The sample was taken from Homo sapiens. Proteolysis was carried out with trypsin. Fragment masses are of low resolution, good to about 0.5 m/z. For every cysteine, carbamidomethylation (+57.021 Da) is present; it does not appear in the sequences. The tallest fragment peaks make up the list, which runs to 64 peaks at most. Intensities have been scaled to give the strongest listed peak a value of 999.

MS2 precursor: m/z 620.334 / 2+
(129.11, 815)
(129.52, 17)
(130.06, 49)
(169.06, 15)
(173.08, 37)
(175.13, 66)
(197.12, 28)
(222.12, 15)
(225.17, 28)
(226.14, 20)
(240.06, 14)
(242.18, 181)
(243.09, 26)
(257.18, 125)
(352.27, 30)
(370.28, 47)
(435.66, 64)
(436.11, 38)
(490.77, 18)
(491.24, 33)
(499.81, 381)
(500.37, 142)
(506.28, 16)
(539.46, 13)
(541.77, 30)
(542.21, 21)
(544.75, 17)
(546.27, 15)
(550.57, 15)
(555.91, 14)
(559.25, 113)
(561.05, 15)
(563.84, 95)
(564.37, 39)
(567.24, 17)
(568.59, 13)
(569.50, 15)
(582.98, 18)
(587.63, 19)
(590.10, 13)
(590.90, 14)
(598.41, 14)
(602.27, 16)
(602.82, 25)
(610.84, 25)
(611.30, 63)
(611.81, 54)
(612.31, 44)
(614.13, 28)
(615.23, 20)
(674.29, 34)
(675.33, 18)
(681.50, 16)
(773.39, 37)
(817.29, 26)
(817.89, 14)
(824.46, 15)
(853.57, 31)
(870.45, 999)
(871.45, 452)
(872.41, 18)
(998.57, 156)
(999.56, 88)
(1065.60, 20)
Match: IKKPVDCSHR
Confidence: confident, 99%
PTMs: only the fixed ones | Molecular formula: C52H90N18O15S | Calculated monoisotopic mass: 1238.6554 Da | Cleavages seen: 7 of 9 | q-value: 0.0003 | Species: Homo sapiens | Neutral mass: 1238.653 Da | Residues whose order the peaks leave open: C7-H9
Fragment matches:
175.13,y1
225.17,b2-NH3
242.18,b2
352.27,b3-H2O
370.28,b3
435.66,y7²⁺
499.81,y8²⁺
542.21,y4-NH3
559.25,y4
563.84,y9²⁺
611.30,parent-H2O²⁺
674.29,y5
675.33,y5+i
773.39,y6
870.45,y7
871.45,y7+i
998.57,y8
999.56,y8+i
1065.60,b9